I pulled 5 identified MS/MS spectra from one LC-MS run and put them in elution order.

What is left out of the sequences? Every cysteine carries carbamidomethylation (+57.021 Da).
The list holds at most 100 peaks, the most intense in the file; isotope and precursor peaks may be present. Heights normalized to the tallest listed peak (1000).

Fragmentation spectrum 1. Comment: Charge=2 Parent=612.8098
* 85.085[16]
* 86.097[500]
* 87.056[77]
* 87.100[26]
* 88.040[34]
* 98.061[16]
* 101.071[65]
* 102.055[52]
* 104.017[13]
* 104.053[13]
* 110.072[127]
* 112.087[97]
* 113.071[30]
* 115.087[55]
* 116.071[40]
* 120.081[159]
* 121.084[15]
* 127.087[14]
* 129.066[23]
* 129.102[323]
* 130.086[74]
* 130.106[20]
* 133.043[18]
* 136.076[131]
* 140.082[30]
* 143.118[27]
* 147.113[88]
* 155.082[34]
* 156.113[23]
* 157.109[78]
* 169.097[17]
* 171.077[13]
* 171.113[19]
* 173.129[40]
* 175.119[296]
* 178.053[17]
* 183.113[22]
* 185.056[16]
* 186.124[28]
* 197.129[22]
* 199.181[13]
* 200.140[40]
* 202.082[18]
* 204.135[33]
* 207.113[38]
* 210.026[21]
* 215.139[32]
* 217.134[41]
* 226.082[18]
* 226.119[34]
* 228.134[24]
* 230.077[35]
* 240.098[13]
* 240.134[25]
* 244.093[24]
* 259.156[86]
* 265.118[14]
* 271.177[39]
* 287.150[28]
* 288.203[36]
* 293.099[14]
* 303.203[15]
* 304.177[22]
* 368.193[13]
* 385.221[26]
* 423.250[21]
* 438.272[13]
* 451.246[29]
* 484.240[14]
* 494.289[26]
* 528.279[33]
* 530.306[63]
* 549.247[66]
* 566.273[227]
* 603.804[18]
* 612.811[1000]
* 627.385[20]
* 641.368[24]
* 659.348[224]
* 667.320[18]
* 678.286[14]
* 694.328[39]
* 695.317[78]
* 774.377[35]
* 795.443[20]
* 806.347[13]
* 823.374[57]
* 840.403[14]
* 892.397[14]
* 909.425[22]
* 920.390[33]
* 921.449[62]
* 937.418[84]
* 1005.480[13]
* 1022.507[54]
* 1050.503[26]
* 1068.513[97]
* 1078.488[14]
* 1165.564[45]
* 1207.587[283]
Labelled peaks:
- 175.119: y1
- 288.203: y2
- 530.306: y4
- 659.348: y5
- 774.377: y6
- 921.449: y7
- 1068.513: y8
- 304.177: b2
- 451.246: b3
- 566.273: b4
- 695.317: b5
- 823.374: b6
- 937.418: b7
- 1050.503: b8
- 157.109: y1-H2O
- 271.177: y2-NH3
- 385.221: y3-NH3
- 287.150: b2-NH3
- 549.247: b4-NH3
- 678.286: b5-NH3
- 806.347: b6-NH3
- 920.390: b7-NH3
- 423.250: a3
- 667.320: a5
- 909.425: a7
- 1022.507: a8
- 603.804: precursor-H2O^2
- 612.811: precursor^2
- 200.140: int NL-CO
- 228.134: int NL
- 86.097: imm. L/I
- 87.056: imm. N
- 88.040: imm. D
- 101.071: imm. Q
- 102.055: imm. E
- 112.087: imm. R-NH3
- 120.081: imm. F
- 87.100: imm. L/I iso1
- 121.084: imm. F iso1
Proposed peptides:
  RFFDEQNLR: 0.99
Share of listed intensity explained: 62%; Protein: Ribosome biogenesis protein TSR1, putative (PF3D7_1451900, Q8IKV7); Position in protein: 312-320

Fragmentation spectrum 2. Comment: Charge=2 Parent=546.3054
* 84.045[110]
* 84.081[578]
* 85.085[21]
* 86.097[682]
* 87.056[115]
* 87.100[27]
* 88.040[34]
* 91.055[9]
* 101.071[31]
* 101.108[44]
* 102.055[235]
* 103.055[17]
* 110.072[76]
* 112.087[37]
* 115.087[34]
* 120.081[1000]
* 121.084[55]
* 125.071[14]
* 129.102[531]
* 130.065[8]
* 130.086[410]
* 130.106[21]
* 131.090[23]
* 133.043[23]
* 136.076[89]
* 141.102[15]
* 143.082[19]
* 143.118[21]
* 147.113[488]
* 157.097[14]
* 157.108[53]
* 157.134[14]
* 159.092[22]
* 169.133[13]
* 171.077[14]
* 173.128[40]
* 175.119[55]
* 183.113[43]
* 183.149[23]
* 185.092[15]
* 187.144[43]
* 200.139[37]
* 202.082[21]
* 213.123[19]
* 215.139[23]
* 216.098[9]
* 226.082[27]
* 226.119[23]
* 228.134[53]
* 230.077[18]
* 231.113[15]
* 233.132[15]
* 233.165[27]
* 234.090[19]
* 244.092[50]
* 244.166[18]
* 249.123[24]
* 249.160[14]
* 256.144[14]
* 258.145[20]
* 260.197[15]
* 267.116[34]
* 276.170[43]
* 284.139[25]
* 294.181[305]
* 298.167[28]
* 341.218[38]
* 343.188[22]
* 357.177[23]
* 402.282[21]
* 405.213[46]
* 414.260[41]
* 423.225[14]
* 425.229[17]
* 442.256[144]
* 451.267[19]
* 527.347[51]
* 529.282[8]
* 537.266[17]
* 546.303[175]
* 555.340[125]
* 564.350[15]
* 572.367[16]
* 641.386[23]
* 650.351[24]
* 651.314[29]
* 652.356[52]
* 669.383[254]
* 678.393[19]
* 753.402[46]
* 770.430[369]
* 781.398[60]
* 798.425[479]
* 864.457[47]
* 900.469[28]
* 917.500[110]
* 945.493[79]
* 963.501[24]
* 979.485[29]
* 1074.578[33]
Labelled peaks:
- 147.113: y1
- 294.181: y2
- 423.225: y3
- 537.266: y4
- 650.351: y5
- 343.188: b2
- 442.256: b3
- 555.340: b4
- 669.383: b5
- 798.425: b6
- 945.493: b7
- 129.102: y1-H2O
- 130.086: y1-NH3
- 276.170: y2-H2O
- 405.213: y3-H2O
- 425.229: b3-NH3
- 652.356: b5-NH3
- 781.398: b6-NH3
- 414.260: a3
- 527.347: a4
- 641.386: a5
- 770.430: a6
- 917.500: a7
- 546.303: precursor^2
- 200.139: int LN-CO
- 216.098: int NE-CO
- 226.082: int NE-H2O
- 228.134: int LN
- 244.092: int NE
- 357.177: int LNE
- 84.045: imm. E-H2O
- 84.081: imm. K-NH3
- 86.097: imm. L/I
- 87.056: imm. N
- 101.108: imm. K
- 102.055: imm. E
- 112.087: imm. R-NH3
- 120.081: imm. F
- 159.092: imm. W
- 85.085: imm. K-NH3 iso1
- 87.100: imm. L/I iso1
- 121.084: imm. F iso1
- 130.106: y1-H2O iso1
- 131.090: y1-NH3 iso1
Proposed peptides:
  RWVLNEFK: 0.99
Share of listed intensity explained: 83%; Protein: RNA helicase (PF3D7_1445900, Q8IL13); Position in protein: 400-407
Further peaks fit a co-eluting peptide: LDGENIYIR, 2+, precursor 546.79. Ions: y1 175.119, y3 451.267, y4 564.350, y5 678.393, y7 864.457, y8 979.485

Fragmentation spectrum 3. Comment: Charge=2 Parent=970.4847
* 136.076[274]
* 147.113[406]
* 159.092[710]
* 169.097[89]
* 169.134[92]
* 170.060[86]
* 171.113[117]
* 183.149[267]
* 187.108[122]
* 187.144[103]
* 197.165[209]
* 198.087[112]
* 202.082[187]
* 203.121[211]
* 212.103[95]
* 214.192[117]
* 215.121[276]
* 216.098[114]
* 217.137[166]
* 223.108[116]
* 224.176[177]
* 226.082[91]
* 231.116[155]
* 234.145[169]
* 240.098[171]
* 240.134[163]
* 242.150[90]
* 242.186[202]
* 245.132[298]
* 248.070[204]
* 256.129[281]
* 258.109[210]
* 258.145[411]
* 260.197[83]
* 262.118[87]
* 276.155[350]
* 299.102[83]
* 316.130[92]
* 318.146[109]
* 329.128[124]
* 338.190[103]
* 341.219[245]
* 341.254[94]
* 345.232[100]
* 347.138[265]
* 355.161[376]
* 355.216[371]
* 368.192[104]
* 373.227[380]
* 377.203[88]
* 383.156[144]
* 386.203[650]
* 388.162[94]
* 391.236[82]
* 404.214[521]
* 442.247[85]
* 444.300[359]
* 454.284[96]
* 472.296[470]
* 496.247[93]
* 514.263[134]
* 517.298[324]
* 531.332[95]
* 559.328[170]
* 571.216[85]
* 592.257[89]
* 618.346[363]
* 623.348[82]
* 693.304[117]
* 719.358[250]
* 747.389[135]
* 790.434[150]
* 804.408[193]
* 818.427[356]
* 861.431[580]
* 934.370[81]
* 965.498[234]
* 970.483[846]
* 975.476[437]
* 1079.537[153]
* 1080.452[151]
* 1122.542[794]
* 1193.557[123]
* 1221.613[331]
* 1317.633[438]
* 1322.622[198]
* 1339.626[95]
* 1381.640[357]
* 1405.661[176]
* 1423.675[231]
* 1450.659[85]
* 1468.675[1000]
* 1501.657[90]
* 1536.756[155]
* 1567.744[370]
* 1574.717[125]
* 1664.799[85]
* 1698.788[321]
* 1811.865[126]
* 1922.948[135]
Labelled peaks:
- 147.113: y1
- 276.155: y2
- 404.214: y3
- 517.298: y4
- 618.346: y5
- 747.389: y6
- 804.408: y7
- 861.431: y8
- 975.476: y9
- 1122.542: y10
- 1221.613: y11
- 1381.640: y12
- 1468.675: y13
- 1567.744: y14
- 1698.788: y15
- 1811.865: y16
- 242.186: b2
- 373.227: b3
- 472.296: b4
- 559.328: b5
- 719.358: b6
- 818.427: b7
- 965.498: b8
- 1079.537: b9
- 1322.622: b12
- 1423.675: b13
- 1536.756: b14
- 258.145: y2-H2O
- 386.203: y3-H2O
- 1450.659: y13-H2O
- 224.176: b2-H2O
- 355.216: b3-H2O
- 454.284: b4-H2O
- 1405.661: b13-H2O
- 214.192: a2
- 345.232: a3
- 444.300: a4
- 531.332: a5
- 790.434: a7
- 970.483: precursor^2
- 169.097: int VS-H2O
- 187.108: int VS
- 203.121: int MV-CO
- 217.137: int LM-CO
- 231.116: int MV
- 240.098: int QE-H2O
- 242.150: int IQ
- 245.132: int LM
- 248.070: int SC
- 258.109: int QE
- 262.118: int FN
- 318.146: int MVS
- 329.128: int VSC-H2O
- 347.138: int VSC
Proposed peptides:
  KLMVSCVFNGGETIQEK: 0.99
Share of listed intensity explained: 68%; Protein: High molecular weight rhoptry protein 2 (RhopH2, C0H571); Position in protein: 846-862

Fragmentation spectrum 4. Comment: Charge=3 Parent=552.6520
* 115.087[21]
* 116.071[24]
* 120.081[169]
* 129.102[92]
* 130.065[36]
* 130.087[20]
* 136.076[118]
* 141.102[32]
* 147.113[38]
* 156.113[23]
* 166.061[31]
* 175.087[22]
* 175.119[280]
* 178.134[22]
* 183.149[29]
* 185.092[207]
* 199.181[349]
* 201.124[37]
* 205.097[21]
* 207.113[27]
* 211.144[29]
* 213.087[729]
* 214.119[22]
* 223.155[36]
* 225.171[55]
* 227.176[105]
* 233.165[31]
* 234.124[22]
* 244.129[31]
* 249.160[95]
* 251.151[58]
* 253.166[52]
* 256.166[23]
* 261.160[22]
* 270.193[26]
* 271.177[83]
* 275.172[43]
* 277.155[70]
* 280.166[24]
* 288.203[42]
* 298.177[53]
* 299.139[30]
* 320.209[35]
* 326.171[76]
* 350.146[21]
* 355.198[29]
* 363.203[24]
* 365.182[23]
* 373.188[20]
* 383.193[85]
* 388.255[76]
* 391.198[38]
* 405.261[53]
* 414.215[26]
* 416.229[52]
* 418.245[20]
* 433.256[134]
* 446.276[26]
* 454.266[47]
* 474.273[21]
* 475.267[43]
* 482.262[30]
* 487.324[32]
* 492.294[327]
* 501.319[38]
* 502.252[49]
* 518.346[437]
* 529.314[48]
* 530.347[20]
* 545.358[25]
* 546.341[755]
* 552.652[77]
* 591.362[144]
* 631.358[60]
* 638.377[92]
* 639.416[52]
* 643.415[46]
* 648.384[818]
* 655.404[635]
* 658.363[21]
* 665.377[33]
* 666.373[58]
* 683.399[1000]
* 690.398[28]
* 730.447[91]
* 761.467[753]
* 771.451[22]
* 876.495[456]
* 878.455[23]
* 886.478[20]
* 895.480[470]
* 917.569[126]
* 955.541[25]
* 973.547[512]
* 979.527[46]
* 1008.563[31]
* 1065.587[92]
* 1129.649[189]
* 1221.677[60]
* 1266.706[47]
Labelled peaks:
- 175.119: y1
- 288.203: y2
- 492.294: y4
- 591.362: y5
- 648.384: y6
- 761.467: y7
- 876.495: y8
- 973.547: y9
- 270.193: b2
- 433.256: b3
- 546.341: b4
- 683.399: b5
- 895.480: b7
- 1008.563: b8
- 1065.587: b9
- 1221.677: b11
- 271.177: y2-NH3
- 418.245: y3-NH3
- 475.267: y4-NH3
- 631.358: y6-NH3
- 955.541: y9-H2O
- 253.166: b2-NH3
- 416.229: b3-NH3
- 529.314: b4-NH3
- 666.373: b5-NH3
- 878.455: b7-NH3
- 405.261: a3
- 518.346: a4
- 655.404: a5
- 552.652: precursor^3
- 185.092: int PD-CO
- 205.097: int GF
- 213.087: int PD
- 214.119: int GVG
- 223.155: int LH-CO
- 233.165: int FL-CO
- 249.160: int LY-CO
- 251.151: int LH
- 261.160: int FL
- 277.155: int LY
- 326.171: int PDI
- 350.146: int HPD
- 383.193: int PDIG
- 414.215: int YLH
- 482.262: int PDIGV
- 120.081: imm. F
- 136.076: imm. Y
Proposed peptides:
  RLYLHPDIGVGFLR: 0.99
Share of listed intensity explained: 79%; Protein: 40S ribosomal protein S19 (PF3D7_0422400, Q8IFP2); Position in protein: 86-99

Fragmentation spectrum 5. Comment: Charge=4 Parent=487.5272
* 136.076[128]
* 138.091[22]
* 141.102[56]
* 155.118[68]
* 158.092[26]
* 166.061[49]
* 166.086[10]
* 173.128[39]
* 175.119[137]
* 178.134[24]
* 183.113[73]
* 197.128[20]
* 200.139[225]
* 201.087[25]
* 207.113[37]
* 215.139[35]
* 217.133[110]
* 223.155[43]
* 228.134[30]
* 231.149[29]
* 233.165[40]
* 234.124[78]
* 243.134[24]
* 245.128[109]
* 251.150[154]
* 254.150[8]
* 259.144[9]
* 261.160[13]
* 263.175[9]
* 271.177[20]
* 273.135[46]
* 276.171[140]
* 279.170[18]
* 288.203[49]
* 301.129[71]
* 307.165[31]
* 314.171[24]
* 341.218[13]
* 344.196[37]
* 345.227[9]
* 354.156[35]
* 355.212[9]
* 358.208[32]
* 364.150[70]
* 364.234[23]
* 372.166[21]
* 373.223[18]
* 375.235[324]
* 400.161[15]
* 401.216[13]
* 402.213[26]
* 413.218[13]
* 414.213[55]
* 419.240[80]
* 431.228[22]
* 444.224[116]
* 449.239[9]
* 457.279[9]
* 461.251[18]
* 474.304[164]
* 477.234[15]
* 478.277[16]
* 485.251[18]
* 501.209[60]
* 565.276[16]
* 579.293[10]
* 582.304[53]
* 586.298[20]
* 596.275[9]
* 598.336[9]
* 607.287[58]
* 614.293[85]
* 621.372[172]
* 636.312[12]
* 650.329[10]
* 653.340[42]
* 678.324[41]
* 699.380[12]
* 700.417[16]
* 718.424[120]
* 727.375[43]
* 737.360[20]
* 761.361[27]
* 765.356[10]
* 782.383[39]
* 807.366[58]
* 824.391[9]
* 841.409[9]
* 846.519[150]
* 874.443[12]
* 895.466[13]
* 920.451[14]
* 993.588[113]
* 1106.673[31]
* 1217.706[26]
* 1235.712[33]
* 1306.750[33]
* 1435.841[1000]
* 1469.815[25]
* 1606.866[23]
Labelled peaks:
- 175.119: y1
- 288.203: y2
- 375.235: y3
- 474.304: y4
- 621.372: y5
- 718.424: y6
- 846.519: y7
- 993.588: y8
- 1106.673: y9
- 1235.712: y10
- 1306.750: y11
- 1469.815: y12
- 1606.866: y13
- 228.134: b2
- 341.218: b3
- 478.277: b4
- 158.092: y1-NH3
- 271.177: y2-NH3
- 358.208: y3-NH3
- 457.279: y4-NH3
- 700.417: y6-H2O
- 1217.706: y10-H2O
- 461.251: b4-NH3
- 824.391: b7-NH3
- 200.139: a2
- 314.171: int AEI
- 344.196: int PFV
- 364.150: int YAE
- 364.234: int LLH
- 372.166: int HYA
- 373.223: int FKP
- 414.213: int LHY
- 431.228: int PFVS
- 477.234: int YAEI
- 485.251: int LHYA
- 501.209: int HYAE
- 136.076: imm. Y
Proposed peptides:
  NLLHYAEIFKPFVSLR: 0.99
Share of listed intensity explained: 41%; Protein: Mediator of RNA polymerase II transcription subunit 18, putative (PF3D7_1213200, Q8I5S3); Position in protein: 245-260

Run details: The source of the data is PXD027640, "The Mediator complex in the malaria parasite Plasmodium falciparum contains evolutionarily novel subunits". The sample derives from Plasmodium falciparum 3D7. Sample conditions: strain: 3D7; genotype: PfMed31 HA-tagged; treatment: bait: PfMed31-HA. Digestion: trypsin. Instrument for these spectra: Q Exactive.